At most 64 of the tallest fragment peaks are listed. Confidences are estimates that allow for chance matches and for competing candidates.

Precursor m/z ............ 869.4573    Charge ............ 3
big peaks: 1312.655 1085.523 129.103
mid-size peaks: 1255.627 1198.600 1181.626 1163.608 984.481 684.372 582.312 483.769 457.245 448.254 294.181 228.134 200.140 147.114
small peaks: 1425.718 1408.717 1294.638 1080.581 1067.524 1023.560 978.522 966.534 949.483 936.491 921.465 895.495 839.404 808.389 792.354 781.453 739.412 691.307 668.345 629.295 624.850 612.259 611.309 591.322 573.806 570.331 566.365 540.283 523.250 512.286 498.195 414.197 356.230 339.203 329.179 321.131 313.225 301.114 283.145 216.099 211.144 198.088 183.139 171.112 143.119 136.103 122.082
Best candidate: NLKPITNNAGGTLGGITNGENIYFK
Match confidence: firm
Lower-ranked matches: none
Elemental formula: C115H184N32O37 | Theoretical neutral mass: 2605.3500 Da | Taxon: Paramecium tetraurelia | Observed mass: 2605.350 Da | Residues whose order the peaks leave open: N1-L2, P4-I5, T6-N7, N18-E20
Explained peaks:
y9	1085.523
y1-H2O	129.103
y12	1312.655
y8	984.481
y3	457.245
a2	200.140
b2	228.134
y11	1255.627
y2	294.181
b8++	448.254
b12-H2O	1163.608
b12	1181.626
y5	684.372
b12-H2O++	582.312
y1	147.114
b9++	483.769
y10	1198.600
b7	781.453
int. TN	216.099
y12-H2O	1294.638
y4	570.331
b5	566.365
b9	966.534
y13	1425.718
b11	1080.581
int. GENI	414.197
int. TN-H2O	198.088
y13-NH3	1408.717
b8	895.495
b10	1023.560
b3	356.230
y9-H2O	1067.524
b10++	512.286
b12++	591.322
int. NGE	301.114
int. LG-CO	143.119
int. LG	171.112
int. PI	211.144
b3-NH3	339.203

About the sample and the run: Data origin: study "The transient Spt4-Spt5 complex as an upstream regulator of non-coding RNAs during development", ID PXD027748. This one is from Paramecium tetraurelia. The study examines the role of the Spt4-Spt5 elongation complex in germline non-coding transcription during meiosis in Paramecium tetraurelia. Cells expressing 3xFLAG-tagged Spt4mB or Spt5m, and control cells, were harvested at the start of the sexual cycle, and anti-FLAG pull-downs were analysed by mass spectrometry to identify interacting proteins. Proteolytic enzyme: trypsin. Spectra were acquired on Q Exactive.